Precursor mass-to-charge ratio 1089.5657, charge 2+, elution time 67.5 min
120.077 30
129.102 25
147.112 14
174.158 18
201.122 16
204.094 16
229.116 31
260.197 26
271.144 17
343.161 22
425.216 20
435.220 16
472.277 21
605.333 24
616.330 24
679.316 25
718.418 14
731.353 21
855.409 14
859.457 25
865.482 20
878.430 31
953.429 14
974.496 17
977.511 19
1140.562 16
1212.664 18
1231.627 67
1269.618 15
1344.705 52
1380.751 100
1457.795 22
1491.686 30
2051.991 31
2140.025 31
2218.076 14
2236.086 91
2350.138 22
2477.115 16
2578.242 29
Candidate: SGLSNPNQPASFLFLGLSGSGK, good, 90%
Theoretical neutral mass: 2177.1117 Da
Precursor error: +2.4 ppm
Backbone bonds with an ion: 7 of 21
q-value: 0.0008
Precursor neutral mass: 2177.117 Da
Peak assignments: 147.11 is y1 | 435.22 is y5 | 605.33 is y7 | 718.42 is y8 | 865.48 is y9 | 1212.66 is y12 | 1380.75 is y14 | 129.10 is y1-H2O

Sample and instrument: Protein digestion was performed with trypsin.